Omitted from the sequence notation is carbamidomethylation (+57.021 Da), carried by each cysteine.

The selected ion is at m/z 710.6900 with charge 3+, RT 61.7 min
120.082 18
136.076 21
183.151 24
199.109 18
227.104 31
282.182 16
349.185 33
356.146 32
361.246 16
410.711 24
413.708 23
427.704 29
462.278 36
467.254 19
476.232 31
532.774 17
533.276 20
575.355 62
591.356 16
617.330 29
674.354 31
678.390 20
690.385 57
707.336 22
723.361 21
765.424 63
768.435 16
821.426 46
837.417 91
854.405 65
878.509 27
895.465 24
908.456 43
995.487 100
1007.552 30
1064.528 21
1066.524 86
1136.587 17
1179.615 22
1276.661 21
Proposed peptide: MPVNHQFPLASSMDLLSSR
ID confidence: 0.99
Modified residues: none
Chemical formula: C92H148N26O28S2
Precursor mass error: +3.9 ppm
Share of listed intensity explained: 55%
Taxon: Homo sapiens
Precursor neutral mass: 2129.048 Da
Fragment ions: 120.082 [imm F], 282.182 [internal PLA], 349.185 [y3], 427.704 [b7^2+], 476.232 [b8^2+], 532.774 [b9^2+], 533.276 [b9^2+ 13C], 575.355 [y5], 690.385 [y6], 707.336 [b6], 723.361 [internal PVNHQF], 821.426 [y7], 854.405 [b7], 908.456 [y8], 995.487 [y9], 1064.528 [b9], 1066.524 [y10], 1179.615 [y11], 1276.661 [y12]

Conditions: This sample is of Homo sapiens origin. Fragmented by HCD.